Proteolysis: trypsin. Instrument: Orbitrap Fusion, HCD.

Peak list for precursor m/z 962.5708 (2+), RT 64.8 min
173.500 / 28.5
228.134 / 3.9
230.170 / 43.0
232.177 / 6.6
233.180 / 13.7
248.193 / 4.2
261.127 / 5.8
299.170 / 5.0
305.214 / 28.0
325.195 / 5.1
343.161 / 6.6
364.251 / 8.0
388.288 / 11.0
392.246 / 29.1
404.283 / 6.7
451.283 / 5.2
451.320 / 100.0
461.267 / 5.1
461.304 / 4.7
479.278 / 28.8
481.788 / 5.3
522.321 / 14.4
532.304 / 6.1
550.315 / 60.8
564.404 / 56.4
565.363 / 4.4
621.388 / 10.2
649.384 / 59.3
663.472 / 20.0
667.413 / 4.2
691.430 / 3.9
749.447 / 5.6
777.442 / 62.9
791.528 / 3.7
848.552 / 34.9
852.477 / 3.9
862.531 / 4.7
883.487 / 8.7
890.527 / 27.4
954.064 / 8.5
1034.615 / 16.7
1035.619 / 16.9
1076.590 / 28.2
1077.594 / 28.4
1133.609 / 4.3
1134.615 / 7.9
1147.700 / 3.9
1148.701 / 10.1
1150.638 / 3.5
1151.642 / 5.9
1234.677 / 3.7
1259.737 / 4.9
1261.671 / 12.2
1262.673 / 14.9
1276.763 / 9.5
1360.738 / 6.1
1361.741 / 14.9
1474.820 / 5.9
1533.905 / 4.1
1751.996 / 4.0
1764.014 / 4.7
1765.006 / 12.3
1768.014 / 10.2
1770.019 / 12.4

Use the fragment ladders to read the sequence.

The 2+ precursor ion, m/z 962.5708, has neutral mass 1923.127 Da.

Series: y; read from: C-terminus; start: water plus a proton (19.018):
y1 451.320: +432.302 = K(+304.21)
y2 564.404: +113.084 = L/I
y3 663.472: +99.068 = V
y4 791.528: +128.056 = Q
y5 848.552: +57.024 = G
y(n) 1034.615: +186.063 = a gap that may be W, or A + D, or E + G (this step gives no order)
y(n) 1147.700: +113.085 = L/I
Whole peptide (MH+) minus the last y ion: 776.43 = residues not identified by this step

Here is the b series, read from the N-terminus and starting from a proton (1.007):
b1 392.246: +391.239 = S with the terminal +304.21
b2 479.278: +87.032 = S
b3 550.315: +71.037 = A
b4 649.384: +99.069 = V
b5 777.442: +128.058 = Q
b6 890.527: +113.085 = L/I
b(n) 1076.590: +186.063 = a gap that may be W, or A + D, or E + G (this step gives no order)
b(n) 1133.609: +57.019 = G
b(n) 1261.671: +128.062 = Q
b(n) 1360.738: +99.067 = V
Step from the final b ion to the whole peptide (MH+ - H2O): 545.39 = a gap that may be K(+304.21) + L/I (this step gives no order)

That gives (+304.21)-SSAVQL[gap 186.063]GQVLK(+304.21); these steps do not settle the rest. Mass does not tell L from I, so L stands for either.

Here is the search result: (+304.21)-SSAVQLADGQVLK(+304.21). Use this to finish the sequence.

- AD: calculated 186.064, observed 186.063
Total: 1923.129 Da calculated, 1923.127 Da from the precursor.

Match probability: 99%
Fragment assignments:
m/z 451.320: y1
m/z 564.404: y2
m/z 663.472: y3
m/z 791.528: y4
m/z 848.552: y5
m/z 1034.615: y7
m/z 1147.700: y8
m/z 392.246: b1
m/z 479.278: b2
m/z 550.315: b3
m/z 649.384: b4
m/z 777.442: b5
m/z 890.527: b6
m/z 1076.590: b8
m/z 1133.609: b9
m/z 1261.671: b10
m/z 1360.738: b11
m/z 461.267: b2-18
m/z 532.304: b3-18
m/z 364.251: a1
m/z 451.283: a2
m/z 522.321: a3
m/z 621.388: a4
m/z 749.447: a5
m/z 862.531: a6
m/z 954.064: prec-17(2+)
m/z 228.134: int(VQ)
m/z 299.170: int(AVQ)
m/z 305.214: whole tag
m/z 1035.619: y7 M+1
m/z 1077.594: b8 M+1
m/z 1262.673: b10 M+1